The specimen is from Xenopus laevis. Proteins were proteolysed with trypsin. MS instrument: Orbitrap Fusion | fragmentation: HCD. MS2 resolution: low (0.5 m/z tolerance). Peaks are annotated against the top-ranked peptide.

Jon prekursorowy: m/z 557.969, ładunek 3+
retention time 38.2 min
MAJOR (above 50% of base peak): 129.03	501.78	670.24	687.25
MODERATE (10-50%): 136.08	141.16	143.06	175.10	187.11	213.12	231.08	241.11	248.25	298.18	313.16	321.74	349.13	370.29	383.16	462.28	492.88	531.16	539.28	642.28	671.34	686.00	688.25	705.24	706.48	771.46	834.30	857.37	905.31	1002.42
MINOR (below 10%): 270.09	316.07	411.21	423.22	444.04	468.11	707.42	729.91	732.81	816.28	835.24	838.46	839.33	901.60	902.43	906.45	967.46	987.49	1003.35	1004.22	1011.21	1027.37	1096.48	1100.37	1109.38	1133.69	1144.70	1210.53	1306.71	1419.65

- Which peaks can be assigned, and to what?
  y1-H2O: 129.03
a2: 143.06
y3^2+: 175.10
y2-NH3: 231.08
y3: 349.13
b8-NH3^2+ or b8-H2O^2+: 411.21
y4: 462.28
y9-H2O^2+: 492.88
y9^2+: 501.78
a6: 642.28
b6: 670.24
b6 iso1: 671.34
y6-H2O: 687.25
y6: 705.24
y7-H2O: 816.28
y7: 834.30
y7 iso1: 835.24
b8: 838.46
y8: 905.31
y8 iso1: 906.45
b9: 967.46
y9: 1002.42
y9 iso1: 1003.35
b11: 1210.53

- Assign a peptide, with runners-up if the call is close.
  GLRETLPAEQDLTTK
Chance of being right: 99%

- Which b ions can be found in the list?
  b6, b8, b9 and b11.

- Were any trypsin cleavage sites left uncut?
  After R3; 1 in total.

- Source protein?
  Proteasome subunit alpha type (psma1.L, Q58E21), residues 194 to 208.

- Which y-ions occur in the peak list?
  y3, y4, y6, y7, y8 and y9.